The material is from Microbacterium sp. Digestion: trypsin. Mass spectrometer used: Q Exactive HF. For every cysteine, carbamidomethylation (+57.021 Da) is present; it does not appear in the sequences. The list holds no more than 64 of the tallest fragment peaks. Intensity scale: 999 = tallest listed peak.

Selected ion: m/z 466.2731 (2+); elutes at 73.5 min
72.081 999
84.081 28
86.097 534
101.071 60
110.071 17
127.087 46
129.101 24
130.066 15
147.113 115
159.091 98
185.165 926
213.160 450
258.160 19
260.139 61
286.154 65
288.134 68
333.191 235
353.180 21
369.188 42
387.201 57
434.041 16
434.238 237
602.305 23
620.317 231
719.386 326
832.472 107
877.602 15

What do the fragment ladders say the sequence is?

For the precursor at m/z 466.2731 in charge state 2+, the neutral mass is 930.532 Da.

y-ion series, C-terminus onward, starting at 19.018 (water plus a proton):
y1 147.113: +128.095 = K
y2 333.191: +186.078 = W
y3 434.238: +101.047 = T
y4 620.317: +186.079 = W
y5 719.386: +99.069 = V
y6 832.472: +113.086 = L/I
Mass difference, last y ion to MH+: 99.07 = V

VLVWTWK matches; calculated mass 930.533 Da. The mass differences alone cannot distinguish L from I.

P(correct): 0.99
Matched peaks: 72.081 immonium V, 185.165 a2, 86.097 immonium L/I, 213.160 b2, 719.386 y5, 434.238 y3, 333.191 y2, 620.317 y4, 147.113 y1, 832.472 y6, 159.091 immonium W, 288.134 WT internal, 286.154 VW internal, 260.139 WT-CO internal, 387.201 VWT internal, 369.188 VWT-H2O internal, 84.081 immonium K-NH3, 129.101 y1-H2O, 602.305 y4-H2O, 258.160 VW-CO internal